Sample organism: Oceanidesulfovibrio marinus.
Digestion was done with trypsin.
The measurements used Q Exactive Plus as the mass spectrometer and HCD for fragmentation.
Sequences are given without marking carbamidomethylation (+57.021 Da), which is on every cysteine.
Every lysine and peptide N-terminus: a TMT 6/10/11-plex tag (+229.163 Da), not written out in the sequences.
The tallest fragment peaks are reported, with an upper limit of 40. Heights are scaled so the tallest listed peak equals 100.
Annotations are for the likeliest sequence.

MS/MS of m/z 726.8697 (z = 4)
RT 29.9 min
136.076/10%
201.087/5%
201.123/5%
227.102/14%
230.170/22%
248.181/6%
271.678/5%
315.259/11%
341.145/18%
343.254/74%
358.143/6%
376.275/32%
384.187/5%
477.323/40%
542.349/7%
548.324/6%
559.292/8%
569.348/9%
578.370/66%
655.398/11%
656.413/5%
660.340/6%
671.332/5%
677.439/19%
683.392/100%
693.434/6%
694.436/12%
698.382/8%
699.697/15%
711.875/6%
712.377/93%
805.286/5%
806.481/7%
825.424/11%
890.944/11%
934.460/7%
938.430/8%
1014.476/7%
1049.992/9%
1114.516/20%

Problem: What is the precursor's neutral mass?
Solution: A neutral mass of 2903.450 Da follows from (m/z − 1.00728) × 4.

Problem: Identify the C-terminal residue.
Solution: K, that is, lysine.

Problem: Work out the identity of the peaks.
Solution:
* 136.076 = Imm-Y
* 201.087 = AE internal
* 201.123 = VT internal
* 227.102 = PE internal
* 230.170 = cleaved tag
* 358.143 = PEM internal
* 376.275 = y1
* 477.323 = y2
* 559.292 = b3
* 578.370 = y3
* 660.340 = b4
* 677.439 = y4
* 712.377 = b8^2+
* 806.481 = y5
* 825.424 = b10^2+
* 890.944 = b11^2+
* 934.460 = b12^2+
* 938.430 = b6
* 1014.476 = b13^2+
* 1049.992 = b14^2+
* 1114.516 = b15^2+

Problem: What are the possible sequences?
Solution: DVDTYDQKPEMSCAEVTTK, almost certain